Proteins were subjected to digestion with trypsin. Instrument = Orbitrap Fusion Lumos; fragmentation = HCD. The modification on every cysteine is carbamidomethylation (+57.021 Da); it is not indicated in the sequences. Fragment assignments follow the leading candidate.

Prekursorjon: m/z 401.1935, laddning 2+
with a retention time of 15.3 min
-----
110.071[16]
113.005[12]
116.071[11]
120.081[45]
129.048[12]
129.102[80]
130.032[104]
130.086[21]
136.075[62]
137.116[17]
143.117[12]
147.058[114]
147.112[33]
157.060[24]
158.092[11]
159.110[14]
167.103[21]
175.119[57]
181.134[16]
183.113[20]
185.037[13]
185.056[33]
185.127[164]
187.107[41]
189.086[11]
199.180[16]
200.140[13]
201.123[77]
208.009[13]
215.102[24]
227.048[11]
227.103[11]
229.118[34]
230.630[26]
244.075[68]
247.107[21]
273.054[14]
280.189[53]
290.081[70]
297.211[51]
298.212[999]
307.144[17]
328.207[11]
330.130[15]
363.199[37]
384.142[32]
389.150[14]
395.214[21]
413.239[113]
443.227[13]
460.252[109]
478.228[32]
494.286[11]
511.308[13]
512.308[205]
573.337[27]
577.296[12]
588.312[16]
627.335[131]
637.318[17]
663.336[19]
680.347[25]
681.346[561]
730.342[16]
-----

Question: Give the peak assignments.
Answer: 185.127: y1+ +R(+10), 298.212: y2+ +I, 413.239: y3+ +D, 389.150: b4+

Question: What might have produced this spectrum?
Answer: DAMADIR(+10)
Conf.: good, 85%

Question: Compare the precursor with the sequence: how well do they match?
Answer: Referenced to the computed m/z of 401.1936, the error is -0.2 ppm.

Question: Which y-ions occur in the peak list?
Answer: y1, y2 and y3.

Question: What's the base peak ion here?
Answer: Peak at m/z 298.212, assigned y2+: the last 2 residues (IR), charge 1+.

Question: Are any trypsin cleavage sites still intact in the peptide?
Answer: No.